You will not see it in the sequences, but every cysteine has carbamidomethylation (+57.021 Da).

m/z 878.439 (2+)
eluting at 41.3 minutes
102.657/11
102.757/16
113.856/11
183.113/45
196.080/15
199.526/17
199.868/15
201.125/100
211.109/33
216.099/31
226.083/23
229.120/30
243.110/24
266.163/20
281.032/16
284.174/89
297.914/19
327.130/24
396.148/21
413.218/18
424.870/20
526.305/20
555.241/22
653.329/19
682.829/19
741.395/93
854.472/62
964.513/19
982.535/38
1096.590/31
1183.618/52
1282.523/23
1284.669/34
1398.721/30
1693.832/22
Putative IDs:
1. EVENTSNQITNLEHK (99%)
PTMs: none
Calculated mass: 1754.8435 Da
Bonds covered: 11 of 14
Stretches of unproven order: E1-V2, T10-N11, H14-K15
Annotated peaks: [(201.13, "a2"), (741.40, "y6"), (284.17, "y2"), (854.47, "y7"), (1183.62, "y10"), (982.54, "y8"), (1284.67, "y11"), (211.11, "b2-H2O"), (216.10, "internal NT"), (1096.59, "y9"), (1398.72, "y12"), (229.12, "b2"), (243.11, "internal NQ"), (555.24, "b5-H2O"), (526.31, "y4"), (266.16, "y2-H2O"), (964.51, "y8-H2O"), (413.22, "y3")]

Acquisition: Digested with trypsin. Instrument used: Orbitrap Fusion Lumos. Fragmentation used: HCD.